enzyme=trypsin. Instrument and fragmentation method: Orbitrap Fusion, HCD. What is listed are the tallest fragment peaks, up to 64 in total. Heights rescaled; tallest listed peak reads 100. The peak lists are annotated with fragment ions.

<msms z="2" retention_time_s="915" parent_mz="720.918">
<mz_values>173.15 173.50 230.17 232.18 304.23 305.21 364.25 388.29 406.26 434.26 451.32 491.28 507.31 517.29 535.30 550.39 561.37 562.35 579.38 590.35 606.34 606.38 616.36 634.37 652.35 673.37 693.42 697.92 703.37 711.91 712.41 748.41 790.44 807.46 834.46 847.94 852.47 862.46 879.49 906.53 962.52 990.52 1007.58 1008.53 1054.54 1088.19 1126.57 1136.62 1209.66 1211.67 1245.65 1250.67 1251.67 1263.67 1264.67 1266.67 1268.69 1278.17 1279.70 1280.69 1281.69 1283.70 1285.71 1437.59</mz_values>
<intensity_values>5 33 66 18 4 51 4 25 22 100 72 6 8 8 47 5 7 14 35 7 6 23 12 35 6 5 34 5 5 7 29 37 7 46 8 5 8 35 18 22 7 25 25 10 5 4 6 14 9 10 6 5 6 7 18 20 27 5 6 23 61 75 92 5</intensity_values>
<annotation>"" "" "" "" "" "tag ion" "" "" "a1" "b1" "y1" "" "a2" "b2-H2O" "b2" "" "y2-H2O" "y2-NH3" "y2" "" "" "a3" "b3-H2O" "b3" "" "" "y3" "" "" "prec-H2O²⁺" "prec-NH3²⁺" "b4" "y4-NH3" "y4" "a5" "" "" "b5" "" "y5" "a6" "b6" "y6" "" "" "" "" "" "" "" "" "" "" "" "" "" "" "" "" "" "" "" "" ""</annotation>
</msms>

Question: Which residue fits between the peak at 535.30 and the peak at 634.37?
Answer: Observed 99.07, residue mass 99.07, matched to valine (V).

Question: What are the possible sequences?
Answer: (tmtpro)-ETVNNQK(tmtpro) - 99%

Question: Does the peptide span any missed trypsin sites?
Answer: None were missed.

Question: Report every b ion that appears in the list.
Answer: b1, b2, b3, b4, b5 and b6.

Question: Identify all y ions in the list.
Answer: y1, y2, y3, y4, y5 and y6.